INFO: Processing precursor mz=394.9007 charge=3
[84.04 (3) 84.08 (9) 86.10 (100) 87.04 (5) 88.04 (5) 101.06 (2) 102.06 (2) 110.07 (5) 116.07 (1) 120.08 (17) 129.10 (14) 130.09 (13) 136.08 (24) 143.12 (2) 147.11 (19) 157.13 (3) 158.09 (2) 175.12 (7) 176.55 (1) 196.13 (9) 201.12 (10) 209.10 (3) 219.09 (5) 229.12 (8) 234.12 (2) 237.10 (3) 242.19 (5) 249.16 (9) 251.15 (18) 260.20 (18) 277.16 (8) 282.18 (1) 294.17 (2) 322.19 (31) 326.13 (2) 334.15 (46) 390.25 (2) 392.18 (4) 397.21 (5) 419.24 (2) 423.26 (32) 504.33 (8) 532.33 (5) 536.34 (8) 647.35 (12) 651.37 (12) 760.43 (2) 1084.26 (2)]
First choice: LHAPLDIYLK
Confidence: 0.99
Monoisotopic mass: 1181.6808 Da; Backbone bonds with an ion: 8 of 9; Stretches of unproven order: L1-H2
Annotation:
| m/z | ion |
|---|---|
| 147.11 | y1 |
| 260.20 | y2 |
| 423.26 | y3 |
| 536.34 | y4 |
| 651.37 | y5 |
| 251.15 | b2 |
| 322.19 | b3 |
| 419.24 | b4 |
| 532.33 | b5 |
| 647.35 | b6 |
| 760.43 | b7 |
| 129.10 | y1-18 |
| 130.09 | y1-17 |
| 242.19 | y2-18 |
| 504.33 | a5 |
| 201.12 | internal LD-28 |
| 209.10 | internal HA |
| 229.12 | internal LD |
| 249.16 | internal IY-28 |
| 277.16 | internal IY |
| 282.18 | internal APL |
| 392.18 | internal DIY |
| 397.21 | internal APLD |
| 84.08 | K-17 immonium |
| 86.10 | L/I immonium |
| 88.04 | D immonium |
| 110.07 | H immonium |
| 136.08 | Y immonium |

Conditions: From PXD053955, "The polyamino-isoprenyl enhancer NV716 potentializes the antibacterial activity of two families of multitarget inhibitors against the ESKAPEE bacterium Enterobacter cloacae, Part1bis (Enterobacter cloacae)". In terms of species, the sample is from Enterobacter cloacae. Sample details: strain: ATCC 23355; material: cell lysate; extract: streptavidin enrichment of click-labelled proteins. Enzymatic digestion was performed using trypsin. Mass spectrometer: Q Exactive Plus. Fragments with a clear isotope pattern were recalculated as singly charged ions.